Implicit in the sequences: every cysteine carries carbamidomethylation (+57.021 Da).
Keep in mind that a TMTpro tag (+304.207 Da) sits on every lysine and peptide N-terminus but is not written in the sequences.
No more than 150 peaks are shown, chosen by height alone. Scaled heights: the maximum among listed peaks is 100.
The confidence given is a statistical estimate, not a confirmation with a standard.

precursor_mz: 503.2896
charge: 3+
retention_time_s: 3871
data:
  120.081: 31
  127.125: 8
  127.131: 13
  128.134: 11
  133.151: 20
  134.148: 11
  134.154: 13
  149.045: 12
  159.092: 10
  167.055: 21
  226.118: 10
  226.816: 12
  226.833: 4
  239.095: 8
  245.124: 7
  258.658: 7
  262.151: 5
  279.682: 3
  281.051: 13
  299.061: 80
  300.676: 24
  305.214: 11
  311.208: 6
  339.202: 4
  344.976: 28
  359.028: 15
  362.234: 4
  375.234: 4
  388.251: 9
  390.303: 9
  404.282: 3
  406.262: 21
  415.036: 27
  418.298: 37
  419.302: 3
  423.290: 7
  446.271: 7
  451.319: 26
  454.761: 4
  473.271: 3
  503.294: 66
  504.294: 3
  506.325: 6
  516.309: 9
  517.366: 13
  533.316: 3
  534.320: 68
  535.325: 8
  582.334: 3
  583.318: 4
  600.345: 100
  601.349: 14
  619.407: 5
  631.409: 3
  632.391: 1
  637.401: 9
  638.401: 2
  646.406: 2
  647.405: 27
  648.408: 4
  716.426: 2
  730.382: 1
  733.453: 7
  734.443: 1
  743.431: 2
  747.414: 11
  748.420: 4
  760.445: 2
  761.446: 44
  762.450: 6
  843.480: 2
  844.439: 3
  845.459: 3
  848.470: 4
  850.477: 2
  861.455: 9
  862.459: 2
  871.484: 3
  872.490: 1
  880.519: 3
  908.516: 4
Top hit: TQLNFPGAISR
Chance of being right: 0.99
Calculated monoisotopic mass: 1506.8479 Da
Precursor error: -0.6 ppm
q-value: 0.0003
Measured neutral mass: 1506.847 Da
Explained peaks:
120.081: immonium F
127.125: tag reporter
127.131: tag reporter
128.134: tag reporter
133.151: tag reporter
134.148: tag reporter
134.154: tag reporter
226.118: int PGA
245.124: y2-NH3
262.151: y2
300.676: y6++
305.214: whole tag
339.202: int PGAI
375.234: y3
406.262: b1
446.271: y4
506.325: a2
516.309: b2-H2O
534.320: b2
535.325: b2 iso1
582.334: y6-H2O
583.318: y6-NH3
600.345: y6
601.349: y6 iso1
619.407: a3
647.405: b3
648.408: b3 iso1
730.382: y7-NH3
733.453: a4
743.431: b4-H2O
747.414: y7
748.420: y7 iso1
761.446: b4
762.450: b4 iso1
861.455: y8
862.459: y8 iso1
880.519: a5
908.516: b5

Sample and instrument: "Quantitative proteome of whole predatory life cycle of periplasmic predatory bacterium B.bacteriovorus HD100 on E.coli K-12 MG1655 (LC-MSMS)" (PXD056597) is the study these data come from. Derived from Bdellovibrio bacteriovorus HD100. The protease here was trypsin. Run on Orbitrap Fusion Lumos.